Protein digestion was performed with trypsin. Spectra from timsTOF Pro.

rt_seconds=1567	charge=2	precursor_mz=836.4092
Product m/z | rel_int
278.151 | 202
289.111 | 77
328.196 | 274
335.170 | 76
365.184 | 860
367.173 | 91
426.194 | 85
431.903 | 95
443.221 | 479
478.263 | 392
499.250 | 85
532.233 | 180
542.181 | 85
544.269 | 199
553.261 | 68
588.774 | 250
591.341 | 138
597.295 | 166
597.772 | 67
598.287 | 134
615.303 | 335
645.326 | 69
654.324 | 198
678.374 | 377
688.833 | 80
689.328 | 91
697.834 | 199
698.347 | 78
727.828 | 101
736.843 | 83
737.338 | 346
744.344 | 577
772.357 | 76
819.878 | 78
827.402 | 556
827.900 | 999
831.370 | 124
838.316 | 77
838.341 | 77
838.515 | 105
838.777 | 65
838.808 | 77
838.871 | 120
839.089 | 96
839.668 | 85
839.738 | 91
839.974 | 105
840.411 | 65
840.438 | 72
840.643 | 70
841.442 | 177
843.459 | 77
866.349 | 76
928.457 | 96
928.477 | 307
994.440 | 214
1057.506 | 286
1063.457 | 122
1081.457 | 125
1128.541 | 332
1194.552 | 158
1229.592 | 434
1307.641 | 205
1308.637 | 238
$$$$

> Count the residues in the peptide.
Residue count: 15.

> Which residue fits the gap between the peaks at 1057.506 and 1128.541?
Between the peaks lies a gap of 71.035, matching alanine (A), for which the residue mass is 71.037.

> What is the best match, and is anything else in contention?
{"KAQDTAESYSLISMK": 0.99}

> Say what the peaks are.
278.15 -> y2+, 328.20 -> b3+, 365.18 -> y3+, 426.19 -> b4-NH3+, 443.22 -> b4+, 478.26 -> y4+, 532.23 -> b10-H2O++, 544.27 -> b5+, 588.77 -> b11-H2O++, 591.34 -> y5+, 597.30 -> b6-H2O+, 597.77 -> b11++, 598.29 -> b6-NH3+, 615.30 -> b6+, 645.33 -> b12-H2O++, 654.32 -> b12++, 678.37 -> y6+, 688.83 -> b13-H2O++, 689.33 -> b13-NH3++, 697.83 -> b13++, 727.83 -> y13-H2O++, 736.84 -> y13++, 744.34 -> b7+, 772.36 -> y14++, 827.40 -> precursor-H2O++, 827.90 -> precursor-NH3++, 831.37 -> b8+, 841.44 -> y7+, 928.48 -> y8+, 994.44 -> b9+, 1057.51 -> y9+, 1063.46 -> b10-H2O+, 1081.46 -> b10+, 1128.54 -> y10+, 1194.55 -> b11+, 1229.59 -> y11+, 1307.64 -> b12+, 1308.64 -> b12+ isotope

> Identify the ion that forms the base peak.
The identity of the m/z 827.900 peak is precursor-NH3++: the whole peptide after loss of ammonia.

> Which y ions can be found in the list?
y2, y3, y4, y5, y6, y7, y8, y9, y10, y11, y13 and y14.

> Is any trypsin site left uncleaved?
1; cleavage was missed after K1.

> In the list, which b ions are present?
b3, b4, b5, b6, b7, b8, b9, b10, b11, b12 and b13.